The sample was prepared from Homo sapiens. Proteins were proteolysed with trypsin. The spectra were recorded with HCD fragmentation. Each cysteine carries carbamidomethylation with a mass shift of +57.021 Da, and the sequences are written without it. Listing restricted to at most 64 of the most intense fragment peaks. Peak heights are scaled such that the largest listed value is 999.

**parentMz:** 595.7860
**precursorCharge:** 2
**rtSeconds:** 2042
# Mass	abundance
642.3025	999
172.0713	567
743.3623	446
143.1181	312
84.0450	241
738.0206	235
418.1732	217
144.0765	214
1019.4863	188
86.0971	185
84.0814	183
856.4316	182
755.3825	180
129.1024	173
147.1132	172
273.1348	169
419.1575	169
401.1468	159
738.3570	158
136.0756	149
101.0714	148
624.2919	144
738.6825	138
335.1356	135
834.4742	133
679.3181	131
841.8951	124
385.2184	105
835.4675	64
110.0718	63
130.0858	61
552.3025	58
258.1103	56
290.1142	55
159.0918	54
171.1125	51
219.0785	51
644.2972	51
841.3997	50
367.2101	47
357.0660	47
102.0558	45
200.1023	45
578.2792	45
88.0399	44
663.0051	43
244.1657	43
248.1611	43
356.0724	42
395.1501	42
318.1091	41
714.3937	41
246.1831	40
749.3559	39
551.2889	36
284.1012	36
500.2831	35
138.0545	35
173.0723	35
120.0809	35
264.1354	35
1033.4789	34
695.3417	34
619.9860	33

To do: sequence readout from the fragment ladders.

The 2+ precursor ion, m/z 595.7860, has neutral mass 1189.557 Da.

y ions, from the C-terminus, starting at water plus a proton (19.018):
y1 147.1132: +128.0954 = K
y2 248.1611: +101.0479 = T
y3 385.2184: +137.0573 = H
y5 642.3025: +257.0841 = a gap, perhaps C(+57.02) + P, or E + Q
y6 755.3825: +113.0800 = L/I
y7 856.4316: +101.0491 = T
y8 1019.4863: +163.0547 = Y
Step from the last y ion to MH+: 171.08 = a gap, perhaps G + N

b ladder, starting at 1.007 for a proton, read from the N-terminus:
b? 172.0713: +171.0640 = a gap, perhaps G + N
b? 335.1356: +163.0643 = Y

Combined: <171.0640>YTL<257.0841>HTK. These steps give only the mass of each gap. L = Leu or Ile.

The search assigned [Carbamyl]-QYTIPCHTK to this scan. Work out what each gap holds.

[Carbamyl]-Q accounts for the 171.0640 gap (calc. 171.064).
PC[Carbamidomethyl] accounts for the 257.0841 gap (calc. 257.083).
The peptide's calculated mass is 1189.555 Da.

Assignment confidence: very high, 99%
Interpreted peaks: 84.0450 = imm. Q-NH3 | 84.0814 = imm. K-NH3 | 86.0971 = imm. L/I | 101.0714 = imm. Q | 110.0718 = imm. H | 129.1024 = y(1)-H2O | 130.0858 = y(1)-NH3 | 136.0756 = imm. Y | 144.0765 = a(1) | 147.1132 = y(1) | 172.0713 = b(1) | 173.0723 = b(1) 13C | 248.1611 = y(2) | 318.1091 = b(2)-NH3 | 335.1356 = b(2) | 367.2101 = y(3)-H2O | 385.2184 = y(3) | 395.1501 = internal PCH | 418.1732 = b(3)-H2O | 419.1575 = b(3)-NH3 | 624.2919 = y(5)-H2O | 642.3025 = y(5) | 738.3570 = y(6)-NH3 | 755.3825 = y(6) | 856.4316 = y(7) | 1019.4863 = y(8)